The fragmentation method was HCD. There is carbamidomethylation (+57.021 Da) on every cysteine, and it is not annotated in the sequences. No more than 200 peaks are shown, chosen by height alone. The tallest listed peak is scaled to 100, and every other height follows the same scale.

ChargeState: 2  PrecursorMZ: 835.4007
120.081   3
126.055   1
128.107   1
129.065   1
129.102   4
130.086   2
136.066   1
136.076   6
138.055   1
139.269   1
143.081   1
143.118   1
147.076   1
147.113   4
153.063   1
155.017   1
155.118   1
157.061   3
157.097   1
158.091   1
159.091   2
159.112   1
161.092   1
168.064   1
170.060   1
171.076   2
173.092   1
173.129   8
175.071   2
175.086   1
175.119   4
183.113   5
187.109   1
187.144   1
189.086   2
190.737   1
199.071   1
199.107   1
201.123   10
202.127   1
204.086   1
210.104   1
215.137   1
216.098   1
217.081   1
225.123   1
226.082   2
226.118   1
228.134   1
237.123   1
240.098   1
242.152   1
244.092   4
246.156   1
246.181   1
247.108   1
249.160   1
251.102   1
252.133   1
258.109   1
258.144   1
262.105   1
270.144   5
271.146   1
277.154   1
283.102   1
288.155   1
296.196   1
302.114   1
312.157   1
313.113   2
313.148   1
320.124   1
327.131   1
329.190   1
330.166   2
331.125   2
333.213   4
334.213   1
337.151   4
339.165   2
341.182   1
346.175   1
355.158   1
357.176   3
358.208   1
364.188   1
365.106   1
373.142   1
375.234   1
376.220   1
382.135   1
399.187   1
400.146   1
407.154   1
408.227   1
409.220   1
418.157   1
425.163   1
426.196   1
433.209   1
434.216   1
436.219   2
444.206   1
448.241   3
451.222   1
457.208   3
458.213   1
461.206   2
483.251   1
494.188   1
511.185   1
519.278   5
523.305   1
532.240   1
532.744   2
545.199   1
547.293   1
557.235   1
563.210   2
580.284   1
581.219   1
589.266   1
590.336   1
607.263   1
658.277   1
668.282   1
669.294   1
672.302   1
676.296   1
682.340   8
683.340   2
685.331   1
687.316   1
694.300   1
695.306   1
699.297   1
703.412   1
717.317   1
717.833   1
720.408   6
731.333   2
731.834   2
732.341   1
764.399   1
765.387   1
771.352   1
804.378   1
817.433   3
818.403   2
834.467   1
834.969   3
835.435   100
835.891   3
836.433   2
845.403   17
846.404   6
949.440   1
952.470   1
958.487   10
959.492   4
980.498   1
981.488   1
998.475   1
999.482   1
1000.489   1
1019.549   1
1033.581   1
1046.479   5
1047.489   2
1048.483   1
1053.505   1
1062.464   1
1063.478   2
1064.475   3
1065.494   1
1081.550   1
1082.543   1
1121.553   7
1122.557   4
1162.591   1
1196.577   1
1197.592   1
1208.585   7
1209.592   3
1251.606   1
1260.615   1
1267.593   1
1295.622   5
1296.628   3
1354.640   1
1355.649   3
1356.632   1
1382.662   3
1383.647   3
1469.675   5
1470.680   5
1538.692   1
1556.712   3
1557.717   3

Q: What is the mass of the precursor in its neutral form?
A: First m/z − 1.00728, then × 2: 1668.787 Da.

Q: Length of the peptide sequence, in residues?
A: Its length is 15 residues.

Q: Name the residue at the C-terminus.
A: K (lysine).

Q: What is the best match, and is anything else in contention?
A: ISSSSSYIYYADSVK 99%

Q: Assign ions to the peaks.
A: 129.10 (y1-H2O), 130.09 (y1-NH3), 136.08 (immonium Y), 147.08 (internal SS-CO), 147.11 (y1), 157.06 (internal SS-H2O), 159.11 (internal SV-CO), 173.13 (a2), 175.07 (internal SS), 183.11 (b2-H2O), 187.11 (internal SV), 201.12 (b2), 202.13 (b2 isotope), 244.09 (internal SSS-H2O), 246.18 (y2), 249.16 (internal YI-CO), 251.10 (internal SY), 262.11 (internal SSS), 270.14 (b3-H2O), 271.15 (b3-H2O isotope), 277.15 (internal YI), 288.16 (b3), 327.13 (internal YY), 333.21 (y3), 346.18 (internal SYI-H2O), 357.18 (b4-H2O), 364.19 (internal SYI), 444.21 (b5-H2O), 448.24 (y4), 451.22 (internal SSYI), 519.28 (y5), 682.34 (y6), 683.34 (y6 isotope), 694.30 (b7-H2O), 695.31 (b7-H2O isotope), 845.40 (y7), 846.40 (y7 isotope), 958.49 (y8), 959.49 (y8 isotope), 1121.55 (y9), 1122.56 (y9 isotope), 1208.59 (y10), 1209.59 (y10 isotope), 1295.62 (y11), 1296.63 (y11 isotope), 1469.68 (y13), 1470.68 (y13 isotope), 1538.69 (y14-H2O), 1556.71 (y14), 1557.72 (y14 isotope)

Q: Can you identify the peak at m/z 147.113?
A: m/z 147.113 is identified as y1, representing the last residue (K), charge 1+.